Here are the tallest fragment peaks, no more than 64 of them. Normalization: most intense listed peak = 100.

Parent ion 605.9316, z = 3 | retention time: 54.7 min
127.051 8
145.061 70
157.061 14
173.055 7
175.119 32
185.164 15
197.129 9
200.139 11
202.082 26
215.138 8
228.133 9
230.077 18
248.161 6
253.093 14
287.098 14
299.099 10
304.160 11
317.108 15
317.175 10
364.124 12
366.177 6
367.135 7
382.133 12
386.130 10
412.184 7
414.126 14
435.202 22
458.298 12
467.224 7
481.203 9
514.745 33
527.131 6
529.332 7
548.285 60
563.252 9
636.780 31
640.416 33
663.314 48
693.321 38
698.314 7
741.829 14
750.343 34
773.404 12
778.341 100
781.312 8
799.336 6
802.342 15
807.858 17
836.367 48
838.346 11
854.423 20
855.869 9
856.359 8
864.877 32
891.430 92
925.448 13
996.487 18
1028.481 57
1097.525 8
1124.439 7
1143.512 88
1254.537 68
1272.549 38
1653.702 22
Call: SGGDNLEDHLDDLMER
Confidence in the match: 0.99
Alternatives: none found
Mods: none; Formula: C72H114N22O31S; Mass error: -0.6 ppm; Matched intensity: 81%; Bond coverage: 15 of 15; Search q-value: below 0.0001; Protein match: Nucleoporin NUP120 (SMACR_04276, A0A8S8ZYE1); Organism: Sordaria macrospora; Neutral mass: 1814.773 Da; Order not fixed by the main ion series: none
Annotation: y1 = 175.119; y2 = 304.160; y3 = 435.202; y4 = 548.285; y5 = 663.314; y6 = 778.341; y7 = 891.430; y8 = 1028.481; y8²⁺ = 514.745; y9 = 1143.512; y10 = 1272.549; y10²⁺ = 636.780; y11²⁺ = 693.321; y12²⁺ = 750.343; y13²⁺ = 807.858; y14²⁺ = 836.367; y15²⁺ = 864.877; b2 = 145.061; b3 = 202.082; b4 = 317.108; y9-H2O²⁺ = 563.252; y10-H2O = 1254.537; y12-NH3²⁺ = 741.829; y13-NH3²⁺ = 799.336; y14-H2O = 1653.702; y15-H2O²⁺ = 855.869; y15-NH3²⁺ = 856.359; b2-H2O = 127.051; b4-H2O = 299.099; b5-NH3 = 414.126; internal GD = 173.055; internal NL-CO = 200.139; internal NL = 228.133; internal DN = 230.077; internal DH = 253.093; internal GDN = 287.098; internal EDH-H2O = 364.124; internal DHL = 366.177; internal EDH = 382.133; internal DHLD = 481.203

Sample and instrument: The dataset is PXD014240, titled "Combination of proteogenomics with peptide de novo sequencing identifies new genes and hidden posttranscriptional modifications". The sample under study is from Sordaria macrospora. Sample conditions: strain: R19027 (wild type); genotype: wild type; genome: PRJNA391581; material: mycelium; time: 7 days; medium: BMM liquid medium; method: trypsin digestion, pH 8. Enzyme used for proteolysis: trypsin.